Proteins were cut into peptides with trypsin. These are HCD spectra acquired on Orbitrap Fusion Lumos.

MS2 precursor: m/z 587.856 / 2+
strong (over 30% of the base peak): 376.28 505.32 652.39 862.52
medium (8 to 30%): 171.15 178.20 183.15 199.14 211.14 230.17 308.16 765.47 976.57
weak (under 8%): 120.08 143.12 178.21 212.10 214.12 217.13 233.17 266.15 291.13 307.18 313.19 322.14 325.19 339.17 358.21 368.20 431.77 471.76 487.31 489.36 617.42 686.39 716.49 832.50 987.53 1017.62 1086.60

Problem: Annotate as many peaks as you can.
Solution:
m/z 120.08: Imm-F
m/z 171.15: a2
m/z 183.15: internal PL-CO
m/z 199.14: b2
m/z 211.14: internal PL
m/z 212.10: internal NP
m/z 214.12: internal VN
m/z 230.17: cleaved tag
m/z 313.19: b3
m/z 325.19: internal NPL
m/z 358.21: internal PLF
m/z 376.28: y1
m/z 431.77: y5²⁺
m/z 487.31: y2-H2O
m/z 505.32: y2
m/z 652.39: y3
m/z 765.47: y4
m/z 862.52: y5
m/z 976.57: y6

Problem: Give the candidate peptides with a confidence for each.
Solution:
1. VVNPLFEK[TMT6plex]: near certain, 99%

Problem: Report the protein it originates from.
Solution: Large ribosomal subunit protein eL8 (Rpl7a, P12970), residues 27 to 34.

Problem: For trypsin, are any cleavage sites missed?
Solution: Zero.